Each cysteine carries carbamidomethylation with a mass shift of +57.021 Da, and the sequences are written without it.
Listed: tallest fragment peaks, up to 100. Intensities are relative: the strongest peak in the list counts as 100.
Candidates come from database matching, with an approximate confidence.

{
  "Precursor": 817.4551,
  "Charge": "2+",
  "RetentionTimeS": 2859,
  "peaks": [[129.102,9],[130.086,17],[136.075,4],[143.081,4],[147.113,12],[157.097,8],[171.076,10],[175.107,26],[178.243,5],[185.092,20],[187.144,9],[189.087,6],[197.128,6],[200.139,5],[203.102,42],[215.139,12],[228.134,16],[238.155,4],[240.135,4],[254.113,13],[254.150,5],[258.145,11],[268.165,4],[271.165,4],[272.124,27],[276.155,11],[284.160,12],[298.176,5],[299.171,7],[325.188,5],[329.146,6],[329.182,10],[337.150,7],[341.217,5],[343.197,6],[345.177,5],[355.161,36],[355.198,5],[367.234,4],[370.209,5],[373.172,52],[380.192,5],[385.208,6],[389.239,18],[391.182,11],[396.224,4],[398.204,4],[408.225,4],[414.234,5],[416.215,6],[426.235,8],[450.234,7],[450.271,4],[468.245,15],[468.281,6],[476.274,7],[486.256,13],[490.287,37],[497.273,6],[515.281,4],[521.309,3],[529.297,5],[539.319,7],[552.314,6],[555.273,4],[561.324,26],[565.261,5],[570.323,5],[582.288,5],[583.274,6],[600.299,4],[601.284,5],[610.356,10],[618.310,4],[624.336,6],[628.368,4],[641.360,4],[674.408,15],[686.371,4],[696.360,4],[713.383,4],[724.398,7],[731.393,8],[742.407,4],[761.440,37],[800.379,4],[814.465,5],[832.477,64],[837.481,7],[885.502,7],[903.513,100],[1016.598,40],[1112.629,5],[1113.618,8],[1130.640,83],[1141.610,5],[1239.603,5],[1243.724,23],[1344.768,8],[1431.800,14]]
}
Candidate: TTSTINLAASLATLEK
Certainty: 99%
Elemental formula: C70H124N18O26
Theoretical neutral mass: 1632.8934 Da
Matched intensity: 73%
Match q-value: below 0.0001
Precursor neutral mass: 1632.896 Da
Order taken from the database: none
Assigned peaks:
- 129.10: y1-H2O
- 130.09: y1-NH3
- 143.08: int. AA
- 147.11: y1
- 171.08: int. TS-H2O
- 175.11: a2
- 185.09: b2-H2O
- 187.14: int. TI-CO
- 189.09: int. TS
- 197.13: int. TI-H2O
- 200.14: int. IN-CO
- 203.10: b2
- 215.14: int. TI
- 228.13: int. IN
- 258.15: y2-H2O
- 272.12: b3-H2O
- 276.16: y2
- 299.17: int. NLA
- 329.18: int. TIN
- 341.22: int. INL
- 343.20: int. LAAS
- 370.21: int. NLAA
- 373.17: b4-H2O
- 389.24: y3
- 391.18: b4
- 408.23: y8-NH3++
- 416.22: int. STIN
- 486.26: b5-H2O
- 490.29: y4
- 561.32: y5
- 600.30: b6-H2O
- 601.28: b6-NH3
- 618.31: b6
- 674.41: y6
- 713.38: b7-H2O
- 731.39: b7
- 761.44: y7
- 814.47: y8-H2O
- 832.48: y8
- 885.50: y9-H2O
- 903.51: y9
- 1016.60: y10
- 1112.63: y11-H2O
- 1113.62: y11-NH3
- 1130.64: y11
- 1243.72: y12
- 1344.77: y13
- 1431.80: y14

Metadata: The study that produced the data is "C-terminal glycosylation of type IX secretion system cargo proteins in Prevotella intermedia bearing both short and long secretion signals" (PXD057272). The sample derives from Prevotella intermedia ATCC 25611 = DSM 20706. For digestion, trypsin was used. The instrument used was Orbitrap Fusion Lumos.